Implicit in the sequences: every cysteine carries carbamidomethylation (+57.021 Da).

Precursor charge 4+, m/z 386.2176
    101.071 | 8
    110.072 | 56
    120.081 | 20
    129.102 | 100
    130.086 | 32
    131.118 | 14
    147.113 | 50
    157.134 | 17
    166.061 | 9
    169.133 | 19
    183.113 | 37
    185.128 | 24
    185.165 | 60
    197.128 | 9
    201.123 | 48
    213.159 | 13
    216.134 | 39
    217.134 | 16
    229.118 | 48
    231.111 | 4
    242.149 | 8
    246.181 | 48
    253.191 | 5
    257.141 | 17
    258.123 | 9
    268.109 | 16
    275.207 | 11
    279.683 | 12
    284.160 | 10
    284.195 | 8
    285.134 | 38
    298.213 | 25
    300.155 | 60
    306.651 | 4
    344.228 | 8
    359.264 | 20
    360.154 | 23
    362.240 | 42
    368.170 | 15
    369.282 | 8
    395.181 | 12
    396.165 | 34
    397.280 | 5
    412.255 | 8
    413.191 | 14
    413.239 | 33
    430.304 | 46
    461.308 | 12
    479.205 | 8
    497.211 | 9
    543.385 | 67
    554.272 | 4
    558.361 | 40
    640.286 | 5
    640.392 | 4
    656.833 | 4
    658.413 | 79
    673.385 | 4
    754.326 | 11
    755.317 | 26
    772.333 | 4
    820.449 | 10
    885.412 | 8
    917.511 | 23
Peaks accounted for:
y1+ +K: 147.113
y2+ +K: 275.207
y3+ +S: 362.240
y4+ +V: 461.308
y5+ +P: 558.361
y5++: 279.683
y6+ +D: 673.385
y7+ +F: 820.449
y8+ +P: 917.511
b2+ +VL: 213.159
y1-H2O+: 129.102
y1-NH3+: 130.086
y3-H2O+: 344.228
y11-NH3++: 656.833
a2+: 185.165
int PVS: 284.160
int PFD: 360.154
int PVSK: 412.255
int QFH: 413.191
int HPFD: 497.211
imm(Q): 101.071
imm(H): 110.072
imm(F): 120.081
Top hit: VLQFHPFDPVSKK
Estimated probability: 0.99
Competing matches: none found
Elemental formula: C74H112N18O18 | Theoretical neutral mass: 1540.8402 Da | Explained intensity: 39% | Bond coverage: 9 of 12 | Observed mass: 1540.841 Da

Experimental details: Species: Neurospora crassa. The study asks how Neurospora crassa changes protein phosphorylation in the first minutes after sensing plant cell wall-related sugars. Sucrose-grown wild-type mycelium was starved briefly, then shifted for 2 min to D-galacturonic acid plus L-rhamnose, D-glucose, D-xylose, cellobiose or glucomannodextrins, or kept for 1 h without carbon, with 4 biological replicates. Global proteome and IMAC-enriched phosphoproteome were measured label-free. The sample: strain: FGSC 2489; genotype: wild type; medium: Vogel's salts, pre-grown on 2% sucrose; treatment: glucomannodextrins; dose: 2 mM; time: 2 minute. Proteolysis: trypsin. Spectra from Q Exactive.